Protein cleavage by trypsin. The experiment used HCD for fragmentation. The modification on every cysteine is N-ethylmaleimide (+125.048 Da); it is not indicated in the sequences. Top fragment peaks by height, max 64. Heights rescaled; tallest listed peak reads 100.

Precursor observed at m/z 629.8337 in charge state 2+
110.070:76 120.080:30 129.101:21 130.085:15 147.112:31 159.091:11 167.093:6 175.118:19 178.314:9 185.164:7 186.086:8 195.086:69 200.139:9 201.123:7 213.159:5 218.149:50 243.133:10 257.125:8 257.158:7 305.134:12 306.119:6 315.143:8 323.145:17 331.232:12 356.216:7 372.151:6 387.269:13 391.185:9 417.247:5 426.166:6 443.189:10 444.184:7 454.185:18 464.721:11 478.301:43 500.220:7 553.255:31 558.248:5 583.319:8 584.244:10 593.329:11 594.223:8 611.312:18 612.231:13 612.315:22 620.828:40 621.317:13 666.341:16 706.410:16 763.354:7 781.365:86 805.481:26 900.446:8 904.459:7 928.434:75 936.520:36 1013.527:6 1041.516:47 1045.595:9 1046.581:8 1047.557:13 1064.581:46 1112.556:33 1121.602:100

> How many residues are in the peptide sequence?
11 residues in total.

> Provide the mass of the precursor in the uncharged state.
Result 1257.653 Da; calc: (m/z − 1.00728) × 2.

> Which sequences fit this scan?
HGQMVLDFLAK [secure, 99%]

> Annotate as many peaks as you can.
110.070 = H immonium, 120.080 = F immonium, 129.101 = y1-H2O, 130.085 = y1-NH3, 147.112 = y1, 167.093 = a2, 185.164 = int. VL-CO, 186.086 = int. GQ, 195.086 = b2, 200.139 = y2-H2O, 201.123 = y2-NH3, 213.159 = int. VL, 218.149 = y2, 305.134 = b3-H2O, 306.119 = b3-NH3, 323.145 = b3, 331.232 = y3, 391.185 = b7^2, 454.185 = b4, 464.721 = b8^2, 478.301 = y4, 553.255 = b5, 593.329 = y5, 620.828 = precursor-H2O^2, 621.317 = precursor-NH3^2, 666.341 = b6, 706.410 = y6, 763.354 = b7-H2O, 781.365 = b7, 805.481 = y7, 928.434 = b8, 936.520 = y8, 1013.527 = a9, 1041.516 = b9, 1046.581 = y9-H2O, 1047.557 = y9-NH3, 1064.581 = y9, 1112.556 = b10, 1121.602 = y10

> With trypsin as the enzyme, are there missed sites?
Missed sites: 0.